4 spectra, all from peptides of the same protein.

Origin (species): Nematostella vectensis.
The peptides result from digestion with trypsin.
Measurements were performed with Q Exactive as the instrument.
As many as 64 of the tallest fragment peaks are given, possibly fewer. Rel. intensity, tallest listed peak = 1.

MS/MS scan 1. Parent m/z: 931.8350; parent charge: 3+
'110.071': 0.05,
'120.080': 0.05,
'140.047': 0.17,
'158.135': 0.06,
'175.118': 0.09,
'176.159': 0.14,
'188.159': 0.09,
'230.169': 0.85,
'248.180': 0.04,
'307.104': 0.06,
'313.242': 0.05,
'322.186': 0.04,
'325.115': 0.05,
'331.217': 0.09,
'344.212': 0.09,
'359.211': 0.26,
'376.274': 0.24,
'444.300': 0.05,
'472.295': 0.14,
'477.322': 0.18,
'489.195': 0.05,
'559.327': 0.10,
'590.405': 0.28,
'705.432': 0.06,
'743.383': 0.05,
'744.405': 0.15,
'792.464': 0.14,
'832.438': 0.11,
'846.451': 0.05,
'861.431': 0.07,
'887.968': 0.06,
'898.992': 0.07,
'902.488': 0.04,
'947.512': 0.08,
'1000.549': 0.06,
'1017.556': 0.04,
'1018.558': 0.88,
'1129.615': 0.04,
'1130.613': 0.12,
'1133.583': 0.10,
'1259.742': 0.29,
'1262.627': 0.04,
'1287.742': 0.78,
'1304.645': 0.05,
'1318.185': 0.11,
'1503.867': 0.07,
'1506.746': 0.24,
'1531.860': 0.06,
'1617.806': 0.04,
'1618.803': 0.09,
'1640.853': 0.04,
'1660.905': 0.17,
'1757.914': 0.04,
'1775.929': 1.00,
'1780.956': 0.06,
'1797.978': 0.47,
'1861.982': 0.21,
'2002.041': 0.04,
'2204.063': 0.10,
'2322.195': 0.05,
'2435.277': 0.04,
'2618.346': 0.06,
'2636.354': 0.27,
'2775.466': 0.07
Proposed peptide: (+229.16)-EISANWK(+229.16)PFEDPESDITK(+229.16)
Certainty: 99%
Fragment assignments: F immonium = 120.08, intact tag = 230.17, a1+ = 331.22, y4-H2O++ = 344.21, b1+ = 359.21, y1+ = 376.27, a2+ = 444.30, b2+ = 472.30, y2+ = 477.32, PFED internal = 489.20, b3+ = 559.33, y3+ = 590.41, y4+ = 705.43, b5+ = 744.41, y5+ = 792.46, y7-H2O+ = 1000.55, y7+ = 1018.56, y8+ = 1133.58, a7+ = 1259.74, y9+ = 1262.63, b7+ = 1287.74, a9+ = 1503.87, y11+ = 1506.75, b9+ = 1531.86, b10+ = 1660.91, b11-H2O+ = 1757.91, b11+ = 1775.93, b13+ = 2002.04, y16+ = 2322.20, y17+ = 2435.28

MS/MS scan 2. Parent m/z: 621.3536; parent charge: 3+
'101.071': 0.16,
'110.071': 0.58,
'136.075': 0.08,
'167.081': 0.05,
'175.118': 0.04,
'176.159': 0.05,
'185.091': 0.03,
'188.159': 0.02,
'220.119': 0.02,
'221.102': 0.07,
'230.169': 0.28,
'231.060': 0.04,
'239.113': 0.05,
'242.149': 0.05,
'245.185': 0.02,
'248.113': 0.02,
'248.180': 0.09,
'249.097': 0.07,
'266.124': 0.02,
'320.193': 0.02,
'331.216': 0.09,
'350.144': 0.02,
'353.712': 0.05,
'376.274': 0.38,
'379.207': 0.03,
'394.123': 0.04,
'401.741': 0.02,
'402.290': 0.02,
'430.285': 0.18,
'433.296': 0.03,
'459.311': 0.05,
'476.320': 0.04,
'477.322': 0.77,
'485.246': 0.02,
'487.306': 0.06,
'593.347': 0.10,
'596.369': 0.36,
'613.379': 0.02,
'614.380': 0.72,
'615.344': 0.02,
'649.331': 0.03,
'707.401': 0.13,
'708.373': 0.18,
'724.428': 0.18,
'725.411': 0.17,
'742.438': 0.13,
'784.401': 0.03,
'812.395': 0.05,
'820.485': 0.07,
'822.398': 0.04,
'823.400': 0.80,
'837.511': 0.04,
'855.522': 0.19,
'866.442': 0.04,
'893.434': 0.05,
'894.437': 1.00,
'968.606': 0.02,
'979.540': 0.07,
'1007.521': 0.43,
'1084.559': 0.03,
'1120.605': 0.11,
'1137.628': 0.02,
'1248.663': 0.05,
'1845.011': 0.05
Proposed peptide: (+229.16)-TVYDDAILQHTK(+229.16)
Certainty: 99%
Fragment assignments: Q immonium = 101.07, H immonium = 110.07, Y immonium = 136.08, HT-H2O internal = 221.10, intact tag = 230.17, DD internal = 231.06, HT internal = 239.11, LQ internal = 242.15, QH internal = 266.12, b1+ = 331.22, y1+ = 376.27, LQH internal = 379.21, YDD internal = 394.12, a2+ = 402.29, b2+ = 430.29, y2-H2O+ = 459.31, y2+ = 477.32, b3+ = 593.35, y3-H2O+ = 596.37, y3+ = 614.38, prec-H2O+++ = 615.34, b4+ = 708.37, y4-H2O+ = 724.43, y4-NH3+ = 725.41, y4+ = 742.44, b5+ = 823.40, y5-H2O+ = 837.51, y5+ = 855.52, a6+ = 866.44, b6+ = 894.44, y6+ = 968.61, b7+ = 1007.52, b8+ = 1120.61, b9+ = 1248.66

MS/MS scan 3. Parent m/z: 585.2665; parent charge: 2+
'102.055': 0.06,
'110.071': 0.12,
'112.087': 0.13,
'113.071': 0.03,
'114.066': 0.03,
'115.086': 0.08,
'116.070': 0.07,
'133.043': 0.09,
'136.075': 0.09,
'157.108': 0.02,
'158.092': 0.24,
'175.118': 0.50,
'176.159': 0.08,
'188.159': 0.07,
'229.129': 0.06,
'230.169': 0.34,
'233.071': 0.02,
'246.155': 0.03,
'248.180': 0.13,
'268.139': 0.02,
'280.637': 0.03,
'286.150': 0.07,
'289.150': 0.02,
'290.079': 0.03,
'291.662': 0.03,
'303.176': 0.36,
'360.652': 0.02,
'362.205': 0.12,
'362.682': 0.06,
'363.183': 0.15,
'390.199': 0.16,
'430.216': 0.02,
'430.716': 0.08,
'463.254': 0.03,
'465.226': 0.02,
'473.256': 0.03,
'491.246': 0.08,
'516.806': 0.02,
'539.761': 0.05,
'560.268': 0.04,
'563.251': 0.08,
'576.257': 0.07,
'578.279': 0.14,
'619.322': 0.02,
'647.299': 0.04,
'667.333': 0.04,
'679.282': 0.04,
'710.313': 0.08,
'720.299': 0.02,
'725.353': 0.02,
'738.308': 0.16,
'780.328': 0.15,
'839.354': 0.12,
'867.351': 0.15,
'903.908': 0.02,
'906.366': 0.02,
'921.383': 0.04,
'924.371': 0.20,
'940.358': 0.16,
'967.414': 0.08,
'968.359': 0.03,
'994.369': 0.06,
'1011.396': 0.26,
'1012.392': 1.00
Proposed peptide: (+229.16)-C(+57.02)TSC(+57.02)EGAR
Certainty: 99%
Fragment assignments: E immonium = 102.06, R-NH3 immonium = 112.09, C(cam) immonium = 133.04, y1-H2O+ = 157.11, y1-NH3+ = 158.09, y1+ = 175.12, y2-NH3+ = 229.13, intact tag = 230.17, y2+ = 246.16, y3-NH3+ = 286.15, y3+ = 303.18, a1+ = 362.21, b1+ = 390.20, a2+ = 463.25, b2+ = 491.25, b3-H2O+ = 560.27, prec-H2O++ = 576.26, b3+ = 578.28, y6+ = 679.28, a4+ = 710.31, b4-H2O+ = 720.30, b4+ = 738.31, y7+ = 780.33, a5+ = 839.35, b5+ = 867.35, b6-H2O+ = 906.37, b6+ = 924.37

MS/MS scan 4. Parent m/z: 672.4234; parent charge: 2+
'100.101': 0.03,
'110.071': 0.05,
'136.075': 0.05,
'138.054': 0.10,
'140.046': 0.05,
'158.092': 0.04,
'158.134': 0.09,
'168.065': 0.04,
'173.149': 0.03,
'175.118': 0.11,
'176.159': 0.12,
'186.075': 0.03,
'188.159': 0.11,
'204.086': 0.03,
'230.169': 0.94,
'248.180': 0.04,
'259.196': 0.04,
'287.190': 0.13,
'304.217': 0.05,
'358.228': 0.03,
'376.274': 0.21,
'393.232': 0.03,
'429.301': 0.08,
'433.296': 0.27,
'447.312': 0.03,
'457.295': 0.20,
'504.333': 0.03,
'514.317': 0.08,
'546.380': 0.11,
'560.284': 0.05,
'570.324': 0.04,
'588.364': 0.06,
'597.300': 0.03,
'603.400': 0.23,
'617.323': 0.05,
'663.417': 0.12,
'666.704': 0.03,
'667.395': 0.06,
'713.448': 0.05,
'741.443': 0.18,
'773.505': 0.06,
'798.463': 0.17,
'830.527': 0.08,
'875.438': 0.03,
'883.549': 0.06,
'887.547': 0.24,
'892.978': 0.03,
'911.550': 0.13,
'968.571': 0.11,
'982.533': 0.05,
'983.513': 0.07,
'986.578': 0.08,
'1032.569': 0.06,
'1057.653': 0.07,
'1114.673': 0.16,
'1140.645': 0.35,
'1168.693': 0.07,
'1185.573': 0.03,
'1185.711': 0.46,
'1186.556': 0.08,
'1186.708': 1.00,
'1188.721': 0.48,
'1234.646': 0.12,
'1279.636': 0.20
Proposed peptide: (+229.16)-GAVGNIQVK(+229.16)
Certainty: 95%
Fragment assignments: intact tag = 230.17, a1+ = 259.20, b1+ = 287.19, b2+ = 358.23, y1+ = 376.27, a3+ = 429.30, b3+ = 457.30, b4+ = 514.32, y3+ = 603.40, prec-H2O++ = 663.42, a6+ = 713.45, b6+ = 741.44, y5+ = 830.53, y6+ = 887.55, b8+ = 968.57, y8+ = 1057.65

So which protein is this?
Fibronectin type-III domain-containing protein (NEMVEDRAFT_v1g242265, A7S1W3).